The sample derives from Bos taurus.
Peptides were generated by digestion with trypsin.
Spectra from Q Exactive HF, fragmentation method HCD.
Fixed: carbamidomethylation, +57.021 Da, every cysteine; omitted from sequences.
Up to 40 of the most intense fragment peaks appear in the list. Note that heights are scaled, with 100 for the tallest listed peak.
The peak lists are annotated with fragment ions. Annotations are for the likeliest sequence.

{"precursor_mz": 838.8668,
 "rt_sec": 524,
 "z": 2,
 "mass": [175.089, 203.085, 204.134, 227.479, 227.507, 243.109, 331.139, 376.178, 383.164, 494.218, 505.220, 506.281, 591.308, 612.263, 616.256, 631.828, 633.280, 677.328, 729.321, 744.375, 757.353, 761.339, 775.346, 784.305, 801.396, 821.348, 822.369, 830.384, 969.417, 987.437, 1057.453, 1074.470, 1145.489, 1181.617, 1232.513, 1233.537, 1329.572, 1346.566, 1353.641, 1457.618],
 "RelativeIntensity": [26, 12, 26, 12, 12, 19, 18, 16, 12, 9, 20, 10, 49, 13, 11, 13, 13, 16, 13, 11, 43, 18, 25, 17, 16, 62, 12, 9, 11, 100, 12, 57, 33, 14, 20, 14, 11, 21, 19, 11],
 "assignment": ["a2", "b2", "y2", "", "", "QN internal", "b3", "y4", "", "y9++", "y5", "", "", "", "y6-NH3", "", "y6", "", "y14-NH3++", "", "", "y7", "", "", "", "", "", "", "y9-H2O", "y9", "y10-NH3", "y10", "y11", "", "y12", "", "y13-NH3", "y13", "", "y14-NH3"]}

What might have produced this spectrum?
AMQNSASPEQQEGDGK
Reliability: firm

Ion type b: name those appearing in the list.
b2 and b3.

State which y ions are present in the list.
y2, y4, y5, y6, y7, y9, y10, y11, y12 and y13.

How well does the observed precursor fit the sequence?
Referenced to the computed m/z of 838.8627, the error is +4.9 ppm.

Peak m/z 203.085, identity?
The annotation at m/z 203.085 is b2, which stands for the first 2 residues (AM), charge 1+.